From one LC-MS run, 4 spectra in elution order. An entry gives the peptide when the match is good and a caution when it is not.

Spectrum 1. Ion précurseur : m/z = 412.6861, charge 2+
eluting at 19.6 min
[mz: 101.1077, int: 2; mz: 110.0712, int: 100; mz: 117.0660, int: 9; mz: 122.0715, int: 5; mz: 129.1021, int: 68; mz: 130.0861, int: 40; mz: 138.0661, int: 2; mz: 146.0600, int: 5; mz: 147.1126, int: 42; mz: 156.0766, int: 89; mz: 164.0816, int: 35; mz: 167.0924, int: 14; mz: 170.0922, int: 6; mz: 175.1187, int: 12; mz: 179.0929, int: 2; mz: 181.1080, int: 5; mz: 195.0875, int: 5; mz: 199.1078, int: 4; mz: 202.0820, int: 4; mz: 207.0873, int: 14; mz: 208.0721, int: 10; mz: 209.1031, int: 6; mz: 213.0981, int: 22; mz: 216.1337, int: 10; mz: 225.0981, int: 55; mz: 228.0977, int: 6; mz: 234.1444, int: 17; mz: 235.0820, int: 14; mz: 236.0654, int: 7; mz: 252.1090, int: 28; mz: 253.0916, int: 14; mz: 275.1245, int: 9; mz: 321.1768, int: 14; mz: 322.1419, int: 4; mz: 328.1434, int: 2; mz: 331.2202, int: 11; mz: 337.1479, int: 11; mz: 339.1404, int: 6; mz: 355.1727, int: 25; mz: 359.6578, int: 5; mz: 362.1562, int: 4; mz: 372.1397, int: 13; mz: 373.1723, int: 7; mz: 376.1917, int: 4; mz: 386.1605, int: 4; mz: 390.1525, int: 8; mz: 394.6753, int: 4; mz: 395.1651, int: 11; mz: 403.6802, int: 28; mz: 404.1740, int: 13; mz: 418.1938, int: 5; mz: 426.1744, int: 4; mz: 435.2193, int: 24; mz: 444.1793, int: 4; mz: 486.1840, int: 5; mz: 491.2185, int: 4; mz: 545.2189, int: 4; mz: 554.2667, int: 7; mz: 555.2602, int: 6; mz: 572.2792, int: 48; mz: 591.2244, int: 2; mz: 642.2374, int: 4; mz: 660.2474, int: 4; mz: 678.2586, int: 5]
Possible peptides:
* N[+0.9840]HHNSSK: 99%
Formula: C32H49N13O13; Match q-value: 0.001; From protein: Filaggrin (FLG, P20930)
Fragment matches:
[mz: 101.1077, int: 2 immonium K; mz: 110.0712, int: 100 immonium H; mz: 117.0660, int: 9 ?; mz: 122.0715, int: 5 ?; mz: 129.1021, int: 68 y1-H2O; mz: 130.0861, int: 40 y1-NH3; mz: 138.0661, int: 2 ?; mz: 146.0600, int: 5 ?; mz: 147.1126, int: 42 y1; mz: 156.0766, int: 89 ?; mz: 164.0816, int: 35 ?; mz: 167.0924, int: 14 ?; mz: 170.0922, int: 6 ?; mz: 175.1187, int: 12 ?; mz: 179.0929, int: 2 ?; mz: 181.1080, int: 5 ?; mz: 195.0875, int: 5 ?; mz: 199.1078, int: 4 ?; mz: 202.0820, int: 4 internal-NS; mz: 207.0873, int: 14 ?; mz: 208.0721, int: 10 ?; mz: 209.1031, int: 6 ?; mz: 213.0981, int: 22 ?; mz: 216.1337, int: 10 y2-H2O; mz: 225.0981, int: 55 a2; mz: 228.0977, int: 6 ?; mz: 234.1444, int: 17 y2; mz: 235.0820, int: 14 b2-H2O; mz: 236.0654, int: 7 b2-NH3; mz: 252.1090, int: 28 internal-HN; mz: 253.0916, int: 14 b2; mz: 275.1245, int: 9 internal-HH; mz: 321.1768, int: 14 y3; mz: 322.1419, int: 4 ?; mz: 328.1434, int: 2 ?; mz: 331.2202, int: 11 ?; mz: 337.1479, int: 11 ?; mz: 339.1404, int: 6 internal-HNS; mz: 355.1727, int: 25 y6²⁺; mz: 359.6578, int: 5 ?; mz: 362.1562, int: 4 a3; mz: 372.1397, int: 13 b3-H2O; mz: 373.1723, int: 7 ?; mz: 376.1917, int: 4 ?; mz: 386.1605, int: 4 ?; mz: 390.1525, int: 8 b3; mz: 394.6753, int: 4 ?; mz: 395.1651, int: 11 ?; mz: 403.6802, int: 28 precursor-H2O²⁺; mz: 404.1740, int: 13 precursor-NH3²⁺; mz: 418.1938, int: 5 y4-NH3; mz: 426.1744, int: 4 internal-HNSS; mz: 435.2193, int: 24 y4; mz: 444.1793, int: 4 ?; mz: 486.1840, int: 5 b4-H2O; mz: 491.2185, int: 4 ?; mz: 545.2189, int: 4 ?; mz: 554.2667, int: 7 y5-H2O; mz: 555.2602, int: 6 ?; mz: 572.2792, int: 48 y5; mz: 591.2244, int: 2 b5; mz: 642.2374, int: 4 ?; mz: 660.2474, int: 4 b6-H2O; mz: 678.2586, int: 5 b6]

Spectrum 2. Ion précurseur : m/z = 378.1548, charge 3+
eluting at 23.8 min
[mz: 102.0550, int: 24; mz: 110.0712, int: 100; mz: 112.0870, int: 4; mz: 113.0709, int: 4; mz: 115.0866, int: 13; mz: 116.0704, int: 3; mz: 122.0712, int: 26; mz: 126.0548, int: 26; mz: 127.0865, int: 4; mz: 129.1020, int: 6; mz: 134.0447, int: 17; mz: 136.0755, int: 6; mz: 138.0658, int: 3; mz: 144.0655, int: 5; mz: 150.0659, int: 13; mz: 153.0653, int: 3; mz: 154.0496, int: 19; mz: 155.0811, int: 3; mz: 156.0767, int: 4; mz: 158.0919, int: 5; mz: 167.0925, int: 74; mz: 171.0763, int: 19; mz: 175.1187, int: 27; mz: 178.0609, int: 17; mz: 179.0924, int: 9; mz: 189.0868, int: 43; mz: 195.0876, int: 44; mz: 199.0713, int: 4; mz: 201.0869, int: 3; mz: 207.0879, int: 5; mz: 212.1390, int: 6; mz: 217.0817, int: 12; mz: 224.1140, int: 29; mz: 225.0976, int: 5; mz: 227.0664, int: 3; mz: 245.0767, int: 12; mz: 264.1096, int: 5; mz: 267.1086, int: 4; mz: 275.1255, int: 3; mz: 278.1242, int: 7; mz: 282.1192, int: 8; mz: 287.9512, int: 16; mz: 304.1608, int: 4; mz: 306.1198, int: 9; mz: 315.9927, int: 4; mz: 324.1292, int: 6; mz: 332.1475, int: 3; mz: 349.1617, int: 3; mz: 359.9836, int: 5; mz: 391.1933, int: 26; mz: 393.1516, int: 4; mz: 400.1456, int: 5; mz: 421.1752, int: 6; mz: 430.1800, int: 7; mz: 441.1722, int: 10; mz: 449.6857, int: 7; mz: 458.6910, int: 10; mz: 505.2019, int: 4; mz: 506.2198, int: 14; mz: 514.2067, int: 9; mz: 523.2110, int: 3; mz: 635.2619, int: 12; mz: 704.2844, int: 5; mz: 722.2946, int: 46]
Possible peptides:
* SEGHSEDSER: 99%
Formula: C42H65N15O22; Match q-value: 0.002; From protein: Filaggrin (FLG, P20930)
Fragment matches:
[mz: 102.0550, int: 24 immonium E; mz: 110.0712, int: 100 immonium H; mz: 112.0870, int: 4 immonium R-NH3; mz: 113.0709, int: 4 ?; mz: 115.0866, int: 13 ?; mz: 116.0704, int: 3 ?; mz: 122.0712, int: 26 ?; mz: 126.0548, int: 26 ?; mz: 127.0865, int: 4 ?; mz: 129.1020, int: 6 ?; mz: 134.0447, int: 17 ?; mz: 136.0755, int: 6 ?; mz: 138.0658, int: 3 ?; mz: 144.0655, int: 5 ?; mz: 150.0659, int: 13 ?; mz: 153.0653, int: 3 ?; mz: 154.0496, int: 19 ?; mz: 155.0811, int: 3 ?; mz: 156.0767, int: 4 ?; mz: 158.0919, int: 5 y1-NH3; mz: 167.0925, int: 74 internal-GH-CO; mz: 171.0763, int: 19 ?; mz: 175.1187, int: 27 y1; mz: 178.0609, int: 17 ?; mz: 179.0924, int: 9 ?; mz: 189.0868, int: 43 a2; mz: 195.0876, int: 44 internal-GH; mz: 199.0713, int: 4 b2-H2O; mz: 201.0869, int: 3 ?; mz: 207.0879, int: 5 internal-HS-H2O; mz: 212.1390, int: 6 ?; mz: 217.0817, int: 12 b2; mz: 224.1140, int: 29 ?; mz: 225.0976, int: 5 internal-HS; mz: 227.0664, int: 3 internal-ED-H2O; mz: 245.0767, int: 12 internal-ED; mz: 264.1096, int: 5 internal-GHS-H2O; mz: 267.1086, int: 4 ?; mz: 275.1255, int: 3 ?; mz: 278.1242, int: 7 ?; mz: 282.1192, int: 8 internal-GHS; mz: 287.9512, int: 16 ?; mz: 304.1608, int: 4 y2; mz: 306.1198, int: 9 internal-EGH-H2O; mz: 315.9927, int: 4 ?; mz: 324.1292, int: 6 internal-EGH; mz: 332.1475, int: 3 ?; mz: 349.1617, int: 3 ?; mz: 359.9836, int: 5 ?; mz: 391.1933, int: 26 y3; mz: 393.1516, int: 4 b4-H2O; mz: 400.1456, int: 5 ?; mz: 421.1752, int: 6 y7-H2O²⁺; mz: 430.1800, int: 7 y7²⁺; mz: 441.1722, int: 10 ?; mz: 449.6857, int: 7 y8-H2O²⁺; mz: 458.6910, int: 10 y8²⁺; mz: 505.2019, int: 4 ?; mz: 506.2198, int: 14 y4; mz: 514.2067, int: 9 y9-H2O²⁺; mz: 523.2110, int: 3 y9²⁺; mz: 635.2619, int: 12 y5; mz: 704.2844, int: 5 y6-H2O; mz: 722.2946, int: 46 y6]

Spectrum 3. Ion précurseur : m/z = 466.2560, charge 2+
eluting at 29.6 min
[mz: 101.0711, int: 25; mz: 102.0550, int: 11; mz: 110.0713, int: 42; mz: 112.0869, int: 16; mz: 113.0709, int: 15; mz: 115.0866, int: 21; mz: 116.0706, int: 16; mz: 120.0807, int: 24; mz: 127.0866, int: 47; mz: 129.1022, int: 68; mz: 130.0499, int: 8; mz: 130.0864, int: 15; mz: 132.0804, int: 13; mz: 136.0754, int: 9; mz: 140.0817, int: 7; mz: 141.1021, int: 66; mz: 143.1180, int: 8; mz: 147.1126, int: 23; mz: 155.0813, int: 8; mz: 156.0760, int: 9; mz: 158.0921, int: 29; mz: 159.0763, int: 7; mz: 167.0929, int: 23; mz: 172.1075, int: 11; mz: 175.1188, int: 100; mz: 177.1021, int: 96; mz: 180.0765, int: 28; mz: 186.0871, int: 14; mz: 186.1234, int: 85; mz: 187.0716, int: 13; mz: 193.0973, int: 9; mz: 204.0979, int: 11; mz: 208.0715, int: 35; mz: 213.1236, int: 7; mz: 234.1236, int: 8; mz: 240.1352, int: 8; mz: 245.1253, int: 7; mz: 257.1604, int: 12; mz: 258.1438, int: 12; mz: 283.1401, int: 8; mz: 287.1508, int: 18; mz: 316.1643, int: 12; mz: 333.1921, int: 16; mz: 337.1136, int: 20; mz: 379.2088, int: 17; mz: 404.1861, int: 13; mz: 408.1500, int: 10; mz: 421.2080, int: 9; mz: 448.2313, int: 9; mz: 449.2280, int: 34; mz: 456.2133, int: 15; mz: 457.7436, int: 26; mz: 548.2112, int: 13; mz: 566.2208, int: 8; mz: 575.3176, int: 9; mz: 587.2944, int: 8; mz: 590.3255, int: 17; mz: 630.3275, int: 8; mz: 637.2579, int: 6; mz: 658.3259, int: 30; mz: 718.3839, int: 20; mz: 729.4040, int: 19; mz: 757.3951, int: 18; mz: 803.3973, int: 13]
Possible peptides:
* [+57.0215]-RQASSAVR: 70%
Fragment matches:
[mz: 101.0711, int: 25 immonium Q; mz: 102.0550, int: 11 ?; mz: 110.0713, int: 42 ?; mz: 112.0869, int: 16 immonium R-NH3; mz: 113.0709, int: 15 ?; mz: 115.0866, int: 21 ?; mz: 116.0706, int: 16 ?; mz: 120.0807, int: 24 ?; mz: 127.0866, int: 47 ?; mz: 129.1022, int: 68 ?; mz: 130.0499, int: 8 ?; mz: 130.0864, int: 15 ?; mz: 132.0804, int: 13 ?; mz: 136.0754, int: 9 ?; mz: 140.0817, int: 7 ?; mz: 141.1021, int: 66 ?; mz: 143.1180, int: 8 ?; mz: 147.1126, int: 23 ?; mz: 155.0813, int: 8 ?; mz: 156.0760, int: 9 ?; mz: 158.0921, int: 29 y1-NH3; mz: 159.0763, int: 7 ?; mz: 167.0929, int: 23 ?; mz: 172.1075, int: 11 ?; mz: 175.1188, int: 100 y1; mz: 177.1021, int: 96 ?; mz: 180.0765, int: 28 ?; mz: 186.0871, int: 14 ?; mz: 186.1234, int: 85 ?; mz: 187.0716, int: 13 ?; mz: 193.0973, int: 9 ?; mz: 204.0979, int: 11 ?; mz: 208.0715, int: 35 ?; mz: 213.1236, int: 7 ?; mz: 234.1236, int: 8 ?; mz: 240.1352, int: 8 internal-SAV-H2O; mz: 245.1253, int: 7 ?; mz: 257.1604, int: 12 y2-NH3; mz: 258.1438, int: 12 internal-SAV; mz: 283.1401, int: 8 ?; mz: 287.1508, int: 18 y6-NH3²⁺; mz: 316.1643, int: 12 ?; mz: 333.1921, int: 16 ?; mz: 337.1136, int: 20 ?; mz: 379.2088, int: 17 ?; mz: 404.1861, int: 13 ?; mz: 408.1500, int: 10 ?; mz: 421.2080, int: 9 ?; mz: 448.2313, int: 9 ?; mz: 449.2280, int: 34 ?; mz: 456.2133, int: 15 ?; mz: 457.7436, int: 26 precursor-NH3²⁺; mz: 548.2112, int: 13 ?; mz: 566.2208, int: 8 ?; mz: 575.3176, int: 9 ?; mz: 587.2944, int: 8 b5; mz: 590.3255, int: 17 y6; mz: 630.3275, int: 8 a6; mz: 637.2579, int: 6 ?; mz: 658.3259, int: 30 b6; mz: 718.3839, int: 20 y7; mz: 729.4040, int: 19 a7; mz: 757.3951, int: 18 b7; mz: 803.3973, int: 13 ?]

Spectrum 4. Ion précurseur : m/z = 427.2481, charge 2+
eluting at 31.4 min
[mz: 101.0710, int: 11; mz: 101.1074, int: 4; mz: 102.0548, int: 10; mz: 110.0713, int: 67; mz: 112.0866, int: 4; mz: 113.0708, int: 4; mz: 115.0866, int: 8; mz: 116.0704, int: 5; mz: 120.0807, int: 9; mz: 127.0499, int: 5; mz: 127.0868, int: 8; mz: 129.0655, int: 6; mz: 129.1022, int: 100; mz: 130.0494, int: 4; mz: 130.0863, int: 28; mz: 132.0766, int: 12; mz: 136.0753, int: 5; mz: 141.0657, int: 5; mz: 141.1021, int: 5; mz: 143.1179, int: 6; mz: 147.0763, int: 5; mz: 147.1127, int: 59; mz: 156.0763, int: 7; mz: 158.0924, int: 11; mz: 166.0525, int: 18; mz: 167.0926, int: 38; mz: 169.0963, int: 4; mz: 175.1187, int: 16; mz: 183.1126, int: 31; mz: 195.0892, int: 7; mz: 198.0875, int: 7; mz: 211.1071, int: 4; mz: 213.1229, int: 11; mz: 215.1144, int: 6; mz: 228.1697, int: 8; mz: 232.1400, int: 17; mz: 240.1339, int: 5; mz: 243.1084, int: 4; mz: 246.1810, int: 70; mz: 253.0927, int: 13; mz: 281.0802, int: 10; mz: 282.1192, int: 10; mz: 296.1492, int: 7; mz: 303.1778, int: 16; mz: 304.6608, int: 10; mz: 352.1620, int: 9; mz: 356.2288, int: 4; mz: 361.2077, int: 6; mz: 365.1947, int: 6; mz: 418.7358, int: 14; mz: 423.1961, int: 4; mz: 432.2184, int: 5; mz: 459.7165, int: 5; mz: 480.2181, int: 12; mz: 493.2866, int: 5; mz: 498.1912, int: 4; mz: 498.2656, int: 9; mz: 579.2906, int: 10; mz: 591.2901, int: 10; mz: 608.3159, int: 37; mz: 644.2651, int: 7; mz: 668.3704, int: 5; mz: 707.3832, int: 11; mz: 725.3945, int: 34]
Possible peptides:
* KGAVHDVK: 99%
Formula: C37H64N12O11; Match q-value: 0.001; From protein: Dermcidin (DCD, P81605)
Fragment matches:
[mz: 101.0710, int: 11 internal-GA-CO; mz: 101.1074, int: 4 a1; mz: 102.0548, int: 10 ?; mz: 110.0713, int: 67 immonium H; mz: 112.0866, int: 4 ?; mz: 113.0708, int: 4 ?; mz: 115.0866, int: 8 ?; mz: 116.0704, int: 5 ?; mz: 120.0807, int: 9 ?; mz: 127.0499, int: 5 ?; mz: 127.0868, int: 8 ?; mz: 129.0655, int: 6 internal-GA; mz: 129.1022, int: 100 y1-H2O; mz: 130.0494, int: 4 ?; mz: 130.0863, int: 28 y1-NH3; mz: 132.0766, int: 12 ?; mz: 136.0753, int: 5 ?; mz: 141.0657, int: 5 ?; mz: 141.1021, int: 5 ?; mz: 143.1179, int: 6 ?; mz: 147.0763, int: 5 ?; mz: 147.1127, int: 59 y1; mz: 156.0763, int: 7 ?; mz: 158.0924, int: 11 ?; mz: 166.0525, int: 18 ?; mz: 167.0926, int: 38 ?; mz: 169.0963, int: 4 b2-NH3; mz: 175.1187, int: 16 ?; mz: 183.1126, int: 31 ?; mz: 195.0892, int: 7 ?; mz: 198.0875, int: 7 ?; mz: 211.1071, int: 4 ?; mz: 213.1229, int: 11 ?; mz: 215.1144, int: 6 ?; mz: 228.1697, int: 8 y2-H2O; mz: 232.1400, int: 17 ?; mz: 240.1339, int: 5 b3-NH3; mz: 243.1084, int: 4 ?; mz: 246.1810, int: 70 y2; mz: 253.0927, int: 13 internal-HD; mz: 281.0802, int: 10 ?; mz: 282.1192, int: 10 ?; mz: 296.1492, int: 7 b6-NH3²⁺; mz: 303.1778, int: 16 ?; mz: 304.6608, int: 10 b6²⁺; mz: 352.1620, int: 9 internal-VHD; mz: 356.2288, int: 4 b4; mz: 361.2077, int: 6 y3; mz: 365.1947, int: 6 internal-GAVH; mz: 418.7358, int: 14 precursor-NH3²⁺; mz: 423.1961, int: 4 internal-AVHD; mz: 432.2184, int: 5 ?; mz: 459.7165, int: 5 ?; mz: 480.2181, int: 12 ?; mz: 493.2866, int: 5 b5; mz: 498.1912, int: 4 ?; mz: 498.2656, int: 9 y4; mz: 579.2906, int: 10 ?; mz: 591.2901, int: 10 b6-NH3; mz: 608.3159, int: 37 b6; mz: 644.2651, int: 7 ?; mz: 668.3704, int: 5 y6; mz: 707.3832, int: 11 b7; mz: 725.3945, int: 34 y7]

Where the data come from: The sample was taken from Homo sapiens. The study evaluates tape stripping of the stratum corneum as a non-invasive way to profile the skin proteome in actinic keratosis. Tape strips from lesional and normal skin of five patients were analysed by label-free LC-MS/MS, each in two technical replicate injections. Experimental condition: material: skin stratum corneum (tape strip); clinical group: normal skin. Proteins were digested with trypsin. The fragmentation method was HCD, and the measurements were made on Q Exactive.